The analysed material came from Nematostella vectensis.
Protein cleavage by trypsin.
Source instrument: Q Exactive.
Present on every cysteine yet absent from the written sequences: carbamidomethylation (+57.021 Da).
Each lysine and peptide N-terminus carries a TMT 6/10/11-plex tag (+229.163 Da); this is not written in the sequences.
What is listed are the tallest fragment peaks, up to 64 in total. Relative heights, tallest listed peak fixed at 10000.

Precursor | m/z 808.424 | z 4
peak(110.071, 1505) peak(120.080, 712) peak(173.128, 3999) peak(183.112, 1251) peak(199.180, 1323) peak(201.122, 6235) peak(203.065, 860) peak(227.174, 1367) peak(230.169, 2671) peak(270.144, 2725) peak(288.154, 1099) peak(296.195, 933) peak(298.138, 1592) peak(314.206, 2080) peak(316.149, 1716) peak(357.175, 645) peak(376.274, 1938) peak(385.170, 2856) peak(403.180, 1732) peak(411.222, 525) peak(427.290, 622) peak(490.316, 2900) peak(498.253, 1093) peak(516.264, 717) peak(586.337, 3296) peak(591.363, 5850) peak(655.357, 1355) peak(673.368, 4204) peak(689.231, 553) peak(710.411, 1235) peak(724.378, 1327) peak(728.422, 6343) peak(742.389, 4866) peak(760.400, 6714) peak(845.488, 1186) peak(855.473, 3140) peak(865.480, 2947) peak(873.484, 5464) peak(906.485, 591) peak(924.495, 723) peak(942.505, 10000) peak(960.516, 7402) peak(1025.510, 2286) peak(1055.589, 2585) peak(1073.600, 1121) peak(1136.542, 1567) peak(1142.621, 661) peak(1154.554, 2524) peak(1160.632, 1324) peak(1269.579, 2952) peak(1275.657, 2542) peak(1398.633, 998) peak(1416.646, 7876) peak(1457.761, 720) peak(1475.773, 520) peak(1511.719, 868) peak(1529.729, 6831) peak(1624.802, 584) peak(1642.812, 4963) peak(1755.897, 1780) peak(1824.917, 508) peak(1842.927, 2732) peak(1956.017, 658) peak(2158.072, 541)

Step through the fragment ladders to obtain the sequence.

The precursor m/z of 808.424 at charge 4+ translates to a neutral mass of 3229.667 Da.

From the C-terminus, the y series, with water plus one proton (19.018) as its origin:
y1 376.274: +357.256 = K(+229.16)
y2 490.316: +114.042 = N
y3 591.363: +101.047 = T
y4 728.422: +137.059 = H
y5 865.480: +137.058 = H
y6 1025.510: +160.030 = C(+57.02)
y7 1154.554: +129.044 = E
y8 1269.579: +115.025 = D
y9 1416.646: +147.067 = F
y10 1529.729: +113.083 = L/I
y11 1642.812: +113.083 = L/I
y12 1755.897: +113.085 = L/I
y13 1842.927: +87.030 = S
y14 1956.017: +113.090 = L/I
y16 2158.072: +202.055 = possibly D + S (order not shown)
Last y ion to MH+: 1072.60 = a gap, not read here

Take a proton (1.007) as the start and read the b series from the N-terminus:
b? 586.337: +585.330 = a gap, not read here
b? 673.368: +87.031 = S
b? 760.400: +87.032 = S
b? 873.484: +113.084 = L/I
b? 960.516: +87.032 = S
b? 1073.600: +113.084 = L/I
b? 1160.632: +87.032 = S
b? 1275.657: +115.025 = D
b? 1475.773: +200.116 = possibly L/I + S, or T + V (order not shown)

These steps get as far as {585.330}SSLSLSDLSLLLFDECHHTNK, leaving the gaps open. I and L are not distinguished.

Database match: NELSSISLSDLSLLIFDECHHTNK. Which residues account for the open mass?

585.330 = (tmt)-NEL (calculated 585.333)
Total: 3229.669 Da calculated, 3229.667 Da from the precursor.

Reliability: almost certain, 99%
Ion assignments:
376.27 y1
490.32 y2
591.36 y3
728.42 y4
865.48 y5
1025.51 y6
1154.55 y7
1269.58 y8
1416.65 y9
1529.73 y10
1642.81 y11
1755.90 y12
1842.93 y13
1956.02 y14
2158.07 y16
586.34 b3
673.37 b4
760.40 b5
873.48 b6
960.52 b7
1073.60 b8
1160.63 b9
1275.66 b10
1475.77 b12
710.41 y4-H2O
1136.54 y7-H2O
1398.63 y9-H2O
1511.72 y10-H2O
1624.80 y11-H2O
1824.92 y13-H2O
655.36 b4-H2O
742.39 b5-H2O
855.47 b6-H2O
942.51 b7-H2O
1055.59 b8-H2O
1142.62 b9-H2O
1457.76 b12-H2O
845.49 a6
173.13 LS-CO internal
183.11 LS-H2O internal
199.18 LL-CO internal
201.12 LS internal
203.07 SD internal
227.17 LL internal
270.14 LSS-H2O internal
288.15 LSS internal
296.20 ISL-H2O internal
298.14 LSD-H2O internal
314.21 ISL internal
316.15 LSD internal
403.18 SLSD internal
427.29 LSLL internal
110.07 H immonium
120.08 F immonium
230.17 intact tag